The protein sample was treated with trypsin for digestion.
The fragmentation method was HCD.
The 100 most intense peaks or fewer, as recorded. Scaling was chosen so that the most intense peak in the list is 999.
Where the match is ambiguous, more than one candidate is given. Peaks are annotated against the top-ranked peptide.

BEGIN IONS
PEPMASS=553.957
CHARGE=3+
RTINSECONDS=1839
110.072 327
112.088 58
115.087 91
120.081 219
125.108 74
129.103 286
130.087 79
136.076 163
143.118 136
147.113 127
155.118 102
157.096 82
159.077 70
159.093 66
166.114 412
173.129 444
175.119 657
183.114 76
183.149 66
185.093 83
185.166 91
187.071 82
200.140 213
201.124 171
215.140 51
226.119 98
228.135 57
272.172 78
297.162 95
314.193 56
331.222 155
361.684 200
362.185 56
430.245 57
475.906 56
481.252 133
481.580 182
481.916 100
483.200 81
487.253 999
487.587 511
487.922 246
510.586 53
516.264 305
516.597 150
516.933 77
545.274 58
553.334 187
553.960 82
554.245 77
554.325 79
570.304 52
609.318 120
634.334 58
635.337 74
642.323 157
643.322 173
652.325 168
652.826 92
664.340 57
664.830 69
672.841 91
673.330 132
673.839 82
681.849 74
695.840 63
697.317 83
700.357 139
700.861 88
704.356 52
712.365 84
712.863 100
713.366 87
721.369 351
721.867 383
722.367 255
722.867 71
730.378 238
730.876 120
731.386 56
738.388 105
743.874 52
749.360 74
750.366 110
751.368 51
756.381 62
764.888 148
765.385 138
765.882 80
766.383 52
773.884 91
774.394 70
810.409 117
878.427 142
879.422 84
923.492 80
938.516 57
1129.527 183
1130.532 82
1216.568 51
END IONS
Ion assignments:
y1 +R: 175.119
y2 +R: 331.222
y2^2: 166.114
y4^2 +FD: 297.162
y5^2 +E: 361.684
y10^2: 681.849
y11^2 +P: 730.378
y11^3: 487.253
y12^2 +S: 773.884
y12^3: 516.264
b2 +LS: 201.124
b8: 938.516
y2-NH3: 314.193
y5-H2O: 704.356
y8-NH3^2: 545.274
y10-H2O^2: 672.841
y10-NH3^2: 673.330
y11-H2O^2: 721.369
y11-NH3^2: 721.867
y12-H2O^2: 764.888
b2-H2O: 183.114
a2: 173.129
parent^3: 553.960
int(PQQLRD): 738.388
imm(R-NH3): 112.088
imm(F): 120.081
y5^2+i: 362.185
y11^3+i: 487.587
y11^3+2i: 487.922
y12^3+i: 516.597
y12^3+2i: 516.933
y11-NH3^2+i: 722.367
y11-NH3^2+2i: 722.867
y11^2+i: 730.876
y12-H2O^2+i: 765.385
y12-H2O^2+2i: 765.882
y12-H2O^2+3i: 766.383
Putative peptide: LSPQQLRDEFDRR
Confidence in the match: very strong
Formula: C70H114N24O23
Calculated monoisotopic mass: 1658.8489 Da
Intensity explained: 54%
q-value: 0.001
Precursor neutral mass: 1658.849 Da
Stretches of unproven order: Q4-D8, F10-D11